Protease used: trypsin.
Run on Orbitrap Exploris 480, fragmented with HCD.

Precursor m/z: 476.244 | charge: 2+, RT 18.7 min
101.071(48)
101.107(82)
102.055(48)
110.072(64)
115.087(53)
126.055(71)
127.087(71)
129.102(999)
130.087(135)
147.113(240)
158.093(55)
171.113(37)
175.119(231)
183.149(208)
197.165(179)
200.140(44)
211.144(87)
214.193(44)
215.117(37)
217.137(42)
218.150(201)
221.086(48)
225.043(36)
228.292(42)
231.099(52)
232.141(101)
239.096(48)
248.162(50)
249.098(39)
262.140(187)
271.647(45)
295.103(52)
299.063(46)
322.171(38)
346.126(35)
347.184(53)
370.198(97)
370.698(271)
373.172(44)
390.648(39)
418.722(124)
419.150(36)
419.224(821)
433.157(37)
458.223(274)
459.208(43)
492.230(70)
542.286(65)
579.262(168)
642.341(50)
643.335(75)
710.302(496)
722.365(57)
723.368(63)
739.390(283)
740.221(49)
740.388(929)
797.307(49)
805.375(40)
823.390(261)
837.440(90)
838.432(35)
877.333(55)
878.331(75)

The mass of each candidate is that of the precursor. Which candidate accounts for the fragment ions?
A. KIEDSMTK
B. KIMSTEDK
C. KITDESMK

(B)
The counts of b and y ions that match are 5 for A, 7 for B and 4 for C.

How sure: almost certain, 99%
Fragment annotation: {"101.107": "a1", "102.055": "imm. E", "129.102": "y1-H2O", "130.087": "y1-NH3", "147.113": "y1", "214.193": "a2", "262.140": "y2", "346.126": "TED internal", "373.172": "y3-H2O", "433.157": "STED internal", "492.230": "y4", "579.262": "y5", "710.302": "y6", "805.375": "b7", "823.390": "y7"}